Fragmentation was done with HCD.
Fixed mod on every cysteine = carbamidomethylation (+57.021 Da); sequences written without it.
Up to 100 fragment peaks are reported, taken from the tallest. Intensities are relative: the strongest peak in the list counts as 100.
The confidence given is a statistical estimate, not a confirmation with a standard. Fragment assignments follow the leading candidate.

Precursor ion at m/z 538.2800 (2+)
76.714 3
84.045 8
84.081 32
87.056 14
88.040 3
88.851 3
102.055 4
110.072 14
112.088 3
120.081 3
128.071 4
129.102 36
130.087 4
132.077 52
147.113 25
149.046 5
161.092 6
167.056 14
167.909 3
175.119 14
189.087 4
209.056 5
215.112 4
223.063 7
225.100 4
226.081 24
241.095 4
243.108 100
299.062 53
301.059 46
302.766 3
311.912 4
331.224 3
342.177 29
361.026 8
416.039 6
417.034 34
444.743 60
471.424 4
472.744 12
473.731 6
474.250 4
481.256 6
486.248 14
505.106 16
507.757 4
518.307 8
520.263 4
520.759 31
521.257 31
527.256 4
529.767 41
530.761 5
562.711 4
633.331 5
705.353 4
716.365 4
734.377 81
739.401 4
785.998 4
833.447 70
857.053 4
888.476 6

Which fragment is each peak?
147.113: y1
518.307: y4
633.331: y5
734.377: y6
833.447: y7
481.256: y8^2
243.108: b2
342.177: b3
129.102: y1-H2O
130.087: y1-NH3
716.365: y6-H2O
472.744: y8-NH3^2
225.100: b2-H2O
226.081: b2-NH3
87.056: a1
215.112: a2
529.767: precursor-NH3^2
84.045: immonium Q-NH3
84.081: immonium K-NH3
88.040: immonium D
112.088: immonium R-NH3

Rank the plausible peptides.
NQVTDTNRK (confident)

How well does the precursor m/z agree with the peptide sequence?
The error is +3.4 ppm relative to the theoretical m/z of 538.2782.

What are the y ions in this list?
y1, y4, y5, y6, y7 and y8.

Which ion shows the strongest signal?
m/z 243.108 is identified as b2, representing the first 2 residues (NQ), charge 1+.